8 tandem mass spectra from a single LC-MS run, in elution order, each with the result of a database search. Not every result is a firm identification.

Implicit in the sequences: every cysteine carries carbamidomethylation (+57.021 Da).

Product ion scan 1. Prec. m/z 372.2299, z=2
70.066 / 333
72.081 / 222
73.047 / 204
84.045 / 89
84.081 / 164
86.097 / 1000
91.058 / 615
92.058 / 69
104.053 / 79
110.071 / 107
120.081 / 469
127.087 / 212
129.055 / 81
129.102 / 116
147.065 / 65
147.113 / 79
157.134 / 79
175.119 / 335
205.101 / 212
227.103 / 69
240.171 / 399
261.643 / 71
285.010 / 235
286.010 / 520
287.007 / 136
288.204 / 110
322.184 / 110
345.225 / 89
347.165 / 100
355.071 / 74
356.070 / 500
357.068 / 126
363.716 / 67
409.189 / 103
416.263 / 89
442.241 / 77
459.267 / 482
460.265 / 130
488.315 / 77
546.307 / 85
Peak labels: 84.045 [immonium Q-NH3], 84.081 [immonium K-NH3], 86.097 [immonium L/I], 175.119 [y1], 288.204 [y2], 345.225 [y3], 363.716 [precursor-NH3^2], 416.263 [y4]
Sequence: KQAAGIR - 55%
Measured neutral mass: 742.445 Da

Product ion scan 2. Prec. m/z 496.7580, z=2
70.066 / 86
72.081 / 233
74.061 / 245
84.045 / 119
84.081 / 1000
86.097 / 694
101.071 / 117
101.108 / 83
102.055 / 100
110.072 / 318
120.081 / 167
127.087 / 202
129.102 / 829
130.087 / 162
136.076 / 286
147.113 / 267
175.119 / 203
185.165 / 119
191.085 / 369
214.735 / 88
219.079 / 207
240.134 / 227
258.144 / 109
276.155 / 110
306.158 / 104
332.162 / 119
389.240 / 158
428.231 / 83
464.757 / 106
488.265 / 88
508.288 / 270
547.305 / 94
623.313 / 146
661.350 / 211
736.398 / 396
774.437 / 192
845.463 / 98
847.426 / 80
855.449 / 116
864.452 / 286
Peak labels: 72.081 [immonium V], 74.061 [immonium T], 84.045 [immonium E-H2O], 84.081 [immonium K-NH3], 86.097 [immonium L/I], 101.108 [immonium K], 102.055 [immonium E], 129.102 [y1-H2O], 130.087 [y1-NH3], 147.113 [y1], 191.085 [a2], 219.079 [b2], 258.144 [y2-H2O], 276.155 [y2], 332.162 [b3], 464.757 [precursor-CH4SO^2], 547.305 [y5], 661.350 [y6], 774.437 [y7]
Sequence: AM(+15.99)LNATVEK - 90%
Formula: C41H73N11O15S | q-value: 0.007 | Measured neutral mass: 991.501 Da

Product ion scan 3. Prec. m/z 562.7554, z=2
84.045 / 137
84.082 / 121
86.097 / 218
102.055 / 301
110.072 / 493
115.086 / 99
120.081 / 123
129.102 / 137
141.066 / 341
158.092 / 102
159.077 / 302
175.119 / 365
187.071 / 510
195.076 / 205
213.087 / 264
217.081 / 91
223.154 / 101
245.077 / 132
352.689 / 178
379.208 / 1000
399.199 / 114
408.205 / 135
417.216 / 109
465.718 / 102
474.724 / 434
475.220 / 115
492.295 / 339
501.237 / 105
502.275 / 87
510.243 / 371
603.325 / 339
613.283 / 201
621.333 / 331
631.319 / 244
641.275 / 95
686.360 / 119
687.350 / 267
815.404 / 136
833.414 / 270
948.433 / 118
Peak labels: no ion series assigned
Sequence: unidentified
Measured neutral mass: 1123.496 Da

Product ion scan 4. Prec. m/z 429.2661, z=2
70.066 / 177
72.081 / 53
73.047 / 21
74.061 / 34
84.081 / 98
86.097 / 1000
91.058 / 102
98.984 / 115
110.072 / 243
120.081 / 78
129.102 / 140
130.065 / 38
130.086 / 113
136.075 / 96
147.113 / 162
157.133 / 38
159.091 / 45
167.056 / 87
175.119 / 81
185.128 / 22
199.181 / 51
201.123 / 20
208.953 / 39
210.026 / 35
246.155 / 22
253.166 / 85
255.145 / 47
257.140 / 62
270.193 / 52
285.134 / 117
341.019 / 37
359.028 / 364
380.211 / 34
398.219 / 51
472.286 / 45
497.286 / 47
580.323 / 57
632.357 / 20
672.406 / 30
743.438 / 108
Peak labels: 72.081 [immonium V], 74.061 [immonium T], 84.081 [immonium K-NH3], 86.097 [immonium L/I], 110.072 [immonium H], 120.081 [immonium F], 129.102 [y1-H2O], 130.086 [y1-NH3], 147.113 [y1], 201.123 [VT internal], 257.140 [a2], 285.134 [b2], 380.211 [b3-H2O], 398.219 [b3], 497.286 [b4], 580.323 [b5-H2O]
Sequence: HFLVTIK - 35%
Measured neutral mass: 856.518 Da

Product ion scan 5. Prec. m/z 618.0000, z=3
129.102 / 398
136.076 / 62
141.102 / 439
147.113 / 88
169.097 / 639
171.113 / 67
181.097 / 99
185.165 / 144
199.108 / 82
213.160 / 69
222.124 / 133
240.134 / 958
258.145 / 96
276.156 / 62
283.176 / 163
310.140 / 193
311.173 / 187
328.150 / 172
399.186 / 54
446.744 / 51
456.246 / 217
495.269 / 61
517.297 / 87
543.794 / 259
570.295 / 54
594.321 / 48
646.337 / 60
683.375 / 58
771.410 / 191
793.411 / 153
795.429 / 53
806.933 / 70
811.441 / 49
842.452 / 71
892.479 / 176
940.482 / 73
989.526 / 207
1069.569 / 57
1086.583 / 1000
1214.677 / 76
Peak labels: no ion series assigned
Sequence: no peptide assigned
Measured neutral mass: 1850.978 Da

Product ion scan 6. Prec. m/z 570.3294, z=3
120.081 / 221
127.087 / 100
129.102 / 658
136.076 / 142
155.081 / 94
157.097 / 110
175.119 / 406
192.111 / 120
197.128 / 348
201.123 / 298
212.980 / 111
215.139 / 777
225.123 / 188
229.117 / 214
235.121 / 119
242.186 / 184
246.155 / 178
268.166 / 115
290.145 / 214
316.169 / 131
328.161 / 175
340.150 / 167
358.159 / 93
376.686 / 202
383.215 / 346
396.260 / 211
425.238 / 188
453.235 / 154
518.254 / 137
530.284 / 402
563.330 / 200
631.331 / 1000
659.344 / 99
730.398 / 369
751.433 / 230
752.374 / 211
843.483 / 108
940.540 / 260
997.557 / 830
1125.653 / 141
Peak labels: no ion series assigned
Sequence: none found
Measured neutral mass: 1707.966 Da

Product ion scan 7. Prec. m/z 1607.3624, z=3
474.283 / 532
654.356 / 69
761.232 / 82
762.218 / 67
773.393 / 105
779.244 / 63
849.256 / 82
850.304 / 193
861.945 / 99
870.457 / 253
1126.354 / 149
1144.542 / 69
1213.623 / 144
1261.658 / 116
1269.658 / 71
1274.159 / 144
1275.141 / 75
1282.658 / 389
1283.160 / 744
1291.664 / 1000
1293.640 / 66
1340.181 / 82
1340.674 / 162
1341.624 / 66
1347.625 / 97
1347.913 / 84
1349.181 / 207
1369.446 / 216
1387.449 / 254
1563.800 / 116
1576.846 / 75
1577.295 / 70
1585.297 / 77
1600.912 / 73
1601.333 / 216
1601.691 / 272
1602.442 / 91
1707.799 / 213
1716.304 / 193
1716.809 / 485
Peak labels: no ion series assigned
Sequence: no confident match
Measured neutral mass: 4819.065 Da

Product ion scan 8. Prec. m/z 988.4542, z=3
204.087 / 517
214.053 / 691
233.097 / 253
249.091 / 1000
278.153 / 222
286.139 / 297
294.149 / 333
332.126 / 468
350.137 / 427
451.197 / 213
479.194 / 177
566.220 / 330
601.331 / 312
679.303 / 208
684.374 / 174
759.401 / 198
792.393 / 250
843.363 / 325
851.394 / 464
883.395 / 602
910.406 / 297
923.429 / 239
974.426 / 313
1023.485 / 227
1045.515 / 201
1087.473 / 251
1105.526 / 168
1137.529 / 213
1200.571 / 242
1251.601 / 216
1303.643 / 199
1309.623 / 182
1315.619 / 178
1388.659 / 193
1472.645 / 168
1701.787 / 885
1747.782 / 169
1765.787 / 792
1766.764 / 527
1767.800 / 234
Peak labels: no ion series assigned
Sequence: no peptide assigned
Measured neutral mass: 2962.341 Da

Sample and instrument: Source species: Dreissena polymorpha. The protein sample was treated with trypsin for digestion. What were the spectra measured on? Q Exactive HF.